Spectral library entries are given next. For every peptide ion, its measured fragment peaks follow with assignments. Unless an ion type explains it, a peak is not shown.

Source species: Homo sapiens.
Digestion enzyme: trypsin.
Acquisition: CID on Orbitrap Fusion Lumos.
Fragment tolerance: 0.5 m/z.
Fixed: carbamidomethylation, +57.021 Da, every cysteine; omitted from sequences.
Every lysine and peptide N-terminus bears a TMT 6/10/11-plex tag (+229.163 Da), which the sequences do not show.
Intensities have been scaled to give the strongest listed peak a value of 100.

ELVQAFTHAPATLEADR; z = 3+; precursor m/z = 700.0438
mass=540.9, height=9 = y10^2
mass=569.5, height=28 = b8-H2O^2
mass=571.4, height=5 = b3
mass=578.4, height=47 = b8^2
mass=591.5, height=5 = y11^2
mass=605.0, height=5 = b9-H2O^2
mass=613.9, height=63 = b9^2
mass=770.5, height=10 = b5
mass=869.7, height=6 = b14^2
mass=872.6, height=100 = y8
mass=873.6, height=16 = y8 M+1
mass=917.6, height=10 = b6
mass=943.6, height=23 = y9
mass=944.6, height=3 = y9 M+1
mass=962.6, height=12 = b16^2
mass=1000.7, height=7 = b7-H2O
mass=1018.6, height=24 = b7
mass=1080.6, height=6 = y10
mass=1181.7, height=3 = y11
Confidence in the match: 99%

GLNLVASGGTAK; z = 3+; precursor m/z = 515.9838
mass=363.8, height=9 = b5^2
mass=366.3, height=7 = y6-H2O^2
mass=376.3, height=17 = y1
mass=399.3, height=12 = b6^2
mass=401.8, height=7 = y7-H2O^2
mass=442.8, height=6 = b7^2
mass=447.4, height=8 = y2
mass=462.3, height=11 = b8-H2O^2
mass=471.4, height=2 = b8^2
mass=499.9, height=5 = b9^2
mass=510.1, height=100 = prec-H2O^3
mass=548.4, height=2 = y3
mass=550.4, height=16 = b10^2
mass=577.0, height=26 = b11-H2O^2
mass=585.9, height=15 = b11^2
mass=587.4, height=4 = y4-H2O
mass=605.4, height=4 = y4
mass=627.5, height=5 = b4
mass=644.4, height=5 = y5-H2O
mass=662.5, height=2 = y5
mass=726.5, height=5 = b5
mass=731.5, height=3 = y6-H2O
mass=797.6, height=4 = b6
mass=802.5, height=3 = y7-H2O
mass=884.6, height=1 = b7
mass=941.6, height=1 = b8
Confidence in the match: 99%

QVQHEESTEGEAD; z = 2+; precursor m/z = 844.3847
mass=373.2, height=8 = y4-H2O
mass=457.3, height=6 = b2
mass=585.3, height=10 = b3
mass=649.3, height=26 = b9^2
mass=677.8, height=23 = b10^2
mass=694.4, height=3 = a4
mass=704.3, height=4 = b4-H2O
mass=708.3, height=5 = y7
mass=722.5, height=11 = b4
mass=733.6, height=10 = b11-H2O^2
mass=742.4, height=100 = b11^2
mass=778.0, height=75 = b12^2
mass=835.5, height=9 = prec-H2O^2
mass=851.6, height=9 = b5
mass=980.6, height=22 = b6
mass=1067.7, height=7 = b7
mass=1103.4, height=9 = y10
mass=1150.7, height=4 = b8-H2O
mass=1168.6, height=4 = b8
mass=1231.7, height=2 = y11
mass=1297.7, height=9 = b9
Confidence in the match: 99%